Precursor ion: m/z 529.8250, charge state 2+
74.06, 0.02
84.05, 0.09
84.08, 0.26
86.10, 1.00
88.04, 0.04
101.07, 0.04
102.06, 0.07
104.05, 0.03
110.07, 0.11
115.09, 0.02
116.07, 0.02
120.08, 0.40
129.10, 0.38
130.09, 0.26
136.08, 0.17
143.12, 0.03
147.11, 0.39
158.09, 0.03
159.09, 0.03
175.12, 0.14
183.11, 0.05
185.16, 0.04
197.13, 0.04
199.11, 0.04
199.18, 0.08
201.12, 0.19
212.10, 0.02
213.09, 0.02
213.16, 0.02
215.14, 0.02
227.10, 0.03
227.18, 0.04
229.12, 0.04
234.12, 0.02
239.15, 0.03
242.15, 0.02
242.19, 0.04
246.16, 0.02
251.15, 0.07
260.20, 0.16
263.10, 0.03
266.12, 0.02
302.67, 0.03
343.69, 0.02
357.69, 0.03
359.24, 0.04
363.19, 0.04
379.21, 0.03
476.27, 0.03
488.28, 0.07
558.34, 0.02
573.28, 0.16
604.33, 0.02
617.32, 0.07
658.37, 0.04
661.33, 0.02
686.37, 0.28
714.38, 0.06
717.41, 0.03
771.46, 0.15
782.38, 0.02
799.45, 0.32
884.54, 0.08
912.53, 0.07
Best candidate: VRGMELLLK
Posterior probability: 99%
Elemental formula: C47H87N13O12S
Theoretical neutral mass: 1057.6318 Da
Precursor error: +3.5 ppm
Share of listed intensity explained: 63%
Cleavages seen: 4 of 8
Protein's organism: Echinococcus multilocularis
Measured neutral mass: 1057.635 Da
Matched peaks:
mz,ion
84.05,immonium E-H2O
84.08,immonium K-NH3
86.10,immonium L/I
102.06,immonium E
104.05,immonium M
129.10,y1-H2O
130.09,y1-NH3
147.11,y1
199.18,int(LL-CO)
227.18,int(LL)
239.15,b2-NH3
242.19,y2-H2O
260.20,y2
343.69,b6++
573.28,b5
658.37,a6
686.37,b6
771.46,a7
799.45,b7
884.54,a8
912.53,b8

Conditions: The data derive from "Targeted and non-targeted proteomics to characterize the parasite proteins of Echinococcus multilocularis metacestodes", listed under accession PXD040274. This one is from Echinococcus multilocularis. Recorded for this sample: material: metacestode vesicle tissue; method: nanoLC C18, Q Exactive, data-dependent label-free. The protein sample was treated with trypsin for digestion. Fragmentation = HCD.